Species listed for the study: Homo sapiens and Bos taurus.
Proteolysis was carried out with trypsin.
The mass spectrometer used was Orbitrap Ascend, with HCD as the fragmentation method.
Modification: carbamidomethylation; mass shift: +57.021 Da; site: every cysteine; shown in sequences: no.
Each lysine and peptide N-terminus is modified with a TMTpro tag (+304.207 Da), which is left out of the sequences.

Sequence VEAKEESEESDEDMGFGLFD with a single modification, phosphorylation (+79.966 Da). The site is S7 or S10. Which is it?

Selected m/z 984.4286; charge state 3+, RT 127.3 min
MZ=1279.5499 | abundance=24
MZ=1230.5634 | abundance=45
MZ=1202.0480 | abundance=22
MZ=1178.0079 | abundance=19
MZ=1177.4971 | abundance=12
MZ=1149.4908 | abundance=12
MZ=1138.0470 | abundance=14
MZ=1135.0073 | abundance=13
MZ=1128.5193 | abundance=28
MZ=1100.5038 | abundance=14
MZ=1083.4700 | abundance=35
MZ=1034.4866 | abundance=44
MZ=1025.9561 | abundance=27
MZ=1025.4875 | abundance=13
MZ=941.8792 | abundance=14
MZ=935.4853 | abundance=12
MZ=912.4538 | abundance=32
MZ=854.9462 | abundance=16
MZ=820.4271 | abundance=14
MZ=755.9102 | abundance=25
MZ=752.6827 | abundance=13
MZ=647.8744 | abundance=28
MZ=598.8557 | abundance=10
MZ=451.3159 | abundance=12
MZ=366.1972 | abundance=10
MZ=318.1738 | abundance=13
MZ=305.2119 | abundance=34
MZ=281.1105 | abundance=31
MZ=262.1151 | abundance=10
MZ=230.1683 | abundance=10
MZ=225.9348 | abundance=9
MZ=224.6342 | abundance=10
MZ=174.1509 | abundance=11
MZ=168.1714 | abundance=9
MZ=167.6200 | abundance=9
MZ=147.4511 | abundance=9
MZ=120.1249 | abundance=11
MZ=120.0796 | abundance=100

The peptide is VEAKEESEES[+79.9663]DEDMGFGLFD; the site is S10. b8++ at 755.9102 and b9++ at 820.4271 will fit S10 but will not fit S7.

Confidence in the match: very likely
What each peak is:
mz,ion
281.1105,y2+ +FD
647.8744,b6++
755.9102,b8++ +SE
820.4271,b9++ +E
1025.9561,b12++ +S[+79.9663]DE
1083.4700,b13++ +D
1177.4971,b15++ +MG
1279.5499,b17++ +FG
854.9462,b10-H3PO4++
912.4538,b11-H3PO4++
1034.4866,b13-H3PO4++
1128.5193,b15-H3PO4++
1202.0480,b16-H3PO4++
1230.5634,b17-H3PO4++
262.1151,GFG internal
120.0796,immonium F
305.2119,intact tag
1178.0079,b15++ 13C